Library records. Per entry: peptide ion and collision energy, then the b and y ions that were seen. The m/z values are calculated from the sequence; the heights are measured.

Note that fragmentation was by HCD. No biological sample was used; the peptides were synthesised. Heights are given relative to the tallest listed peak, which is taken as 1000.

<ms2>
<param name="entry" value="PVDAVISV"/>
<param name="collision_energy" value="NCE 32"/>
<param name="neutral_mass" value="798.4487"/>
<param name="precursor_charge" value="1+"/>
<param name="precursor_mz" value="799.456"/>
<peakList>
  <Peak mz="197.128" intensity="100" ann="b(2)"/>
  <Peak mz="205.118" intensity="10" ann="y(2)"/>
  <Peak mz="312.155" intensity="460" ann="b(3)"/>
  <Peak mz="383.193" intensity="1000" ann="b(4)"/>
  <Peak mz="482.261" intensity="540" ann="b(5)"/>
  <Peak mz="595.345" intensity="80" ann="b(6)"/>
  <Peak mz="682.377" intensity="20" ann="b(7)"/>
</peakList>
</ms2>

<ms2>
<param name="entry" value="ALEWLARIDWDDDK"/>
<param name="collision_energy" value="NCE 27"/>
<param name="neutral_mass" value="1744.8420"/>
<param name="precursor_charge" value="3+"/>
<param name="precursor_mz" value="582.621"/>
<peakList>
  <Peak mz="147.113" intensity="60" ann="y(1)"/>
  <Peak mz="185.128" intensity="250" ann="b(2)"/>
  <Peak mz="262.140" intensity="120" ann="y(2)"/>
  <Peak mz="314.171" intensity="50" ann="b(3)"/>
  <Peak mz="377.167" intensity="30" ann="y(3)"/>
  <Peak mz="492.194" intensity="10" ann="y(4)"/>
  <Peak mz="531.746" intensity="30" ann="y(8)(2+)"/>
  <Peak mz="567.265" intensity="190" ann="y(9)(2+)"/>
  <Peak mz="623.807" intensity="230" ann="y(10)(2+)"/>
  <Peak mz="678.273" intensity="80" ann="y(5)"/>
  <Peak mz="716.846" intensity="570" ann="y(11)(2+)"/>
  <Peak mz="781.368" intensity="1000" ann="y(12)(2+)"/>
  <Peak mz="793.300" intensity="20" ann="y(6)"/>
  <Peak mz="837.910" intensity="40" ann="y(13)(2+)"/>
  <Peak mz="906.384" intensity="10" ann="y(7)"/>
  <Peak mz="953.557" intensity="40" ann="b(8)"/>
</peakList>
</ms2>

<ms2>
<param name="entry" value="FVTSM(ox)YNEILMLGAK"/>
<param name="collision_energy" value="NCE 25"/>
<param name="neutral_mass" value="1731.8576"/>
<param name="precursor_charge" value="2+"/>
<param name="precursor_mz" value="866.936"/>
<peakList>
  <Peak mz="147.113" intensity="177" ann="y(1)"/>
  <Peak mz="247.144" intensity="341" ann="b(2)"/>
  <Peak mz="275.171" intensity="718" ann="y(3)"/>
  <Peak mz="348.192" intensity="153" ann="b(3)"/>
  <Peak mz="388.255" intensity="224" ann="y(4)"/>
  <Peak mz="519.296" intensity="165" ann="y(5)"/>
  <Peak mz="632.380" intensity="224" ann="y(6)"/>
  <Peak mz="649.828" intensity="188" ann="y(11)(2+)"/>
  <Peak mz="743.868" intensity="1000" ann="y(13)(2+)"/>
  <Peak mz="793.402" intensity="141" ann="y(14)(2+)"/>
  <Peak mz="874.507" intensity="165" ann="y(8)"/>
  <Peak mz="988.550" intensity="647" ann="y(9)"/>
  <Peak mz="1151.613" intensity="871" ann="y(10)"/>
  <Peak mz="1298.648" intensity="471" ann="y(11)"/>
  <Peak mz="1385.680" intensity="506" ann="y(12)"/>
  <Peak mz="1486.728" intensity="706" ann="y(13)"/>
</peakList>
</ms2>

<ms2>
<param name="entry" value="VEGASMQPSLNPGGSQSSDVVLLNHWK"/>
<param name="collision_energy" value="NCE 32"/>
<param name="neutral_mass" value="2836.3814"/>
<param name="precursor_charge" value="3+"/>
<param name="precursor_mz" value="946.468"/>
<peakList>
  <Peak mz="147.113" intensity="40" ann="y(1)"/>
  <Peak mz="229.118" intensity="260" ann="b(2)"/>
  <Peak mz="286.140" intensity="370" ann="b(3)"/>
  <Peak mz="333.192" intensity="200" ann="y(2)"/>
  <Peak mz="357.177" intensity="170" ann="b(4)"/>
  <Peak mz="444.209" intensity="80" ann="b(5)"/>
  <Peak mz="470.251" intensity="210" ann="y(3)"/>
  <Peak mz="575.249" intensity="100" ann="b(6)"/>
  <Peak mz="584.294" intensity="310" ann="y(4)"/>
  <Peak mz="697.378" intensity="240" ann="y(5)"/>
  <Peak mz="703.308" intensity="210" ann="b(7)"/>
  <Peak mz="810.462" intensity="390" ann="y(6)"/>
  <Peak mz="813.915" intensity="50" ann="y(15)(2+)"/>
  <Peak mz="862.442" intensity="1000" ann="y(16)(2+)"/>
  <Peak mz="909.531" intensity="260" ann="y(7)"/>
  <Peak mz="919.463" intensity="190" ann="y(17)(2+)"/>
  <Peak mz="976.005" intensity="40" ann="y(18)(2+)"/>
  <Peak mz="1000.477" intensity="60" ann="b(10)"/>
  <Peak mz="1008.599" intensity="190" ann="y(8)"/>
  <Peak mz="1019.521" intensity="40" ann="y(19)(2+)"/>
  <Peak mz="1068.048" intensity="830" ann="y(20)(2+)"/>
  <Peak mz="1114.520" intensity="70" ann="b(11)"/>
  <Peak mz="1132.077" intensity="30" ann="y(21)(2+)"/>
  <Peak mz="1210.658" intensity="110" ann="y(10)"/>
  <Peak mz="1297.690" intensity="240" ann="y(11)"/>
  <Peak mz="1305.142" intensity="50" ann="y(25)(2+)"/>
  <Peak mz="1325.615" intensity="40" ann="b(14)"/>
  <Peak mz="1425.749" intensity="70" ann="y(12)"/>
  <Peak mz="1512.781" intensity="60" ann="y(13)"/>
  <Peak mz="1569.802" intensity="60" ann="y(14)"/>
  <Peak mz="1626.823" intensity="70" ann="y(15)"/>
  <Peak mz="1723.876" intensity="380" ann="y(16)"/>
  <Peak mz="1837.919" intensity="40" ann="y(17)"/>
</peakList>
</ms2>

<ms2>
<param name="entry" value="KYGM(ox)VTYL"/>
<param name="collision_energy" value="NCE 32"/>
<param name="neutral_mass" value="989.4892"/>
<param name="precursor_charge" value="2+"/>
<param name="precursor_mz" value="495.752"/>
<peakList>
  <Peak mz="132.102" intensity="1000" ann="y(1)"/>
  <Peak mz="248.615" intensity="120" ann="b(4)(2+)"/>
  <Peak mz="292.166" intensity="80" ann="b(2)"/>
  <Peak mz="295.165" intensity="750" ann="y(2)"/>
  <Peak mz="348.673" intensity="290" ann="b(6)(2+)"/>
  <Peak mz="349.187" intensity="110" ann="b(3)"/>
  <Peak mz="396.213" intensity="20" ann="y(3)"/>
  <Peak mz="430.205" intensity="20" ann="b(7)(2+)"/>
  <Peak mz="496.222" intensity="390" ann="b(4)"/>
  <Peak mz="595.291" intensity="350" ann="b(5)"/>
  <Peak mz="696.339" intensity="610" ann="b(6)"/>
  <Peak mz="859.402" intensity="250" ann="b(7)"/>
</peakList>
</ms2>

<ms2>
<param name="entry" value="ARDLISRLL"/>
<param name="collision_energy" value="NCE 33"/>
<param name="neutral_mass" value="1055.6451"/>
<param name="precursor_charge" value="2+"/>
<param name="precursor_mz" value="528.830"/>
<peakList>
  <Peak mz="132.102" intensity="235" ann="y(1)"/>
  <Peak mz="228.146" intensity="147" ann="b(2)"/>
  <Peak mz="245.186" intensity="265" ann="y(2)"/>
  <Peak mz="343.172" intensity="412" ann="b(3)"/>
  <Peak mz="401.287" intensity="29" ann="y(3)"/>
  <Peak mz="406.741" intensity="853" ann="b(7)(2+)"/>
  <Peak mz="456.257" intensity="118" ann="b(4)"/>
  <Peak mz="463.283" intensity="206" ann="b(8)(2+)"/>
  <Peak mz="488.319" intensity="412" ann="y(4)"/>
  <Peak mz="493.311" intensity="88" ann="y(8)(2+)"/>
  <Peak mz="569.341" intensity="471" ann="b(5)"/>
  <Peak mz="601.403" intensity="471" ann="y(5)"/>
  <Peak mz="656.373" intensity="88" ann="b(6)"/>
  <Peak mz="714.487" intensity="529" ann="y(6)"/>
  <Peak mz="829.514" intensity="1000" ann="y(7)"/>
</peakList>
</ms2>

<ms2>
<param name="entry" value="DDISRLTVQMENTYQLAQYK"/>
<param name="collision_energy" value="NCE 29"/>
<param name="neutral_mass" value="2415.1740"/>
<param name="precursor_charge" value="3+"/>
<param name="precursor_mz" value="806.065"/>
<peakList>
  <Peak mz="147.113" intensity="380" ann="y(1)"/>
  <Peak mz="231.061" intensity="110" ann="b(2)"/>
  <Peak mz="310.176" intensity="520" ann="y(2)"/>
  <Peak mz="401.209" intensity="90" ann="b(7)(2+)"/>
  <Peak mz="438.235" intensity="290" ann="y(3)"/>
  <Peak mz="509.272" intensity="510" ann="y(4)"/>
  <Peak mz="514.772" intensity="190" ann="b(9)(2+)"/>
  <Peak mz="587.278" intensity="150" ann="b(5)"/>
  <Peak mz="622.356" intensity="450" ann="y(5)"/>
  <Peak mz="700.362" intensity="290" ann="b(6)"/>
  <Peak mz="752.359" intensity="200" ann="b(13)(2+)"/>
  <Peak mz="801.410" intensity="550" ann="b(7)"/>
  <Peak mz="900.479" intensity="860" ann="b(8)"/>
  <Peak mz="913.478" intensity="720" ann="y(7)"/>
  <Peak mz="915.459" intensity="120" ann="y(15)(2+)"/>
  <Peak mz="1014.525" intensity="380" ann="y(8)"/>
  <Peak mz="1028.537" intensity="1000" ann="b(9)"/>
  <Peak mz="1037.025" intensity="130" ann="y(17)(2+)"/>
  <Peak mz="1128.568" intensity="460" ann="y(9)"/>
  <Peak mz="1159.578" intensity="380" ann="b(10)"/>
  <Peak mz="1257.611" intensity="240" ann="y(10)"/>
  <Peak mz="1288.620" intensity="330" ann="b(11)"/>
  <Peak mz="1388.651" intensity="100" ann="y(11)"/>
  <Peak mz="1402.663" intensity="90" ann="b(12)"/>
  <Peak mz="1503.711" intensity="80" ann="b(13)"/>
</peakList>
</ms2>

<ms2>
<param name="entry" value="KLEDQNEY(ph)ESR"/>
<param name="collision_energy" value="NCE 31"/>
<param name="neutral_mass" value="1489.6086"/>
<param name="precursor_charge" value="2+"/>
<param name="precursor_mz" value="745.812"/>
<peakList>
  <Peak mz="175.119" intensity="203" ann="y(1)"/>
  <Peak mz="242.186" intensity="324" ann="b(2)"/>
  <Peak mz="262.151" intensity="675" ann="y(2)"/>
  <Peak mz="371.229" intensity="378" ann="b(3)"/>
  <Peak mz="391.194" intensity="149" ann="y(3)"/>
  <Peak mz="486.256" intensity="784" ann="b(4)"/>
  <Peak mz="560.701" intensity="27" ann="y(8)(2+)"/>
  <Peak mz="614.314" intensity="81" ann="b(5)"/>
  <Peak mz="625.222" intensity="27" ann="y(9)(2+)"/>
  <Peak mz="634.223" intensity="351" ann="y(4)"/>
  <Peak mz="681.764" intensity="149" ann="y(10)(2+)"/>
  <Peak mz="763.266" intensity="311" ann="y(5)"/>
  <Peak mz="857.400" intensity="108" ann="b(7)"/>
  <Peak mz="877.309" intensity="675" ann="y(6)"/>
  <Peak mz="1005.367" intensity="243" ann="y(7)"/>
  <Peak mz="1100.430" intensity="68" ann="b(8)"/>
  <Peak mz="1120.394" intensity="1000" ann="y(8)"/>
  <Peak mz="1229.472" intensity="216" ann="b(9)"/>
  <Peak mz="1249.437" intensity="986" ann="y(9)"/>
  <Peak mz="1316.504" intensity="27" ann="b(10)"/>
  <Peak mz="1362.521" intensity="797" ann="y(10)"/>
</peakList>
</ms2>

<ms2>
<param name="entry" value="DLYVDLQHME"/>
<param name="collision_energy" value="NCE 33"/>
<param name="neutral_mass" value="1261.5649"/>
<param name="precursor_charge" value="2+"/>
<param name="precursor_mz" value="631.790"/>
<peakList>
  <Peak mz="148.060" intensity="140" ann="y(1)"/>
  <Peak mz="229.118" intensity="850" ann="b(2)"/>
  <Peak mz="279.101" intensity="110" ann="y(2)"/>
  <Peak mz="392.182" intensity="400" ann="b(3)"/>
  <Peak mz="416.160" intensity="1000" ann="y(3)"/>
  <Peak mz="491.250" intensity="170" ann="b(4)"/>
  <Peak mz="544.218" intensity="140" ann="y(4)"/>
  <Peak mz="657.302" intensity="230" ann="y(5)"/>
  <Peak mz="772.329" intensity="760" ann="y(6)"/>
  <Peak mz="871.398" intensity="480" ann="y(7)"/>
  <Peak mz="1034.461" intensity="280" ann="y(8)"/>
</peakList>
</ms2>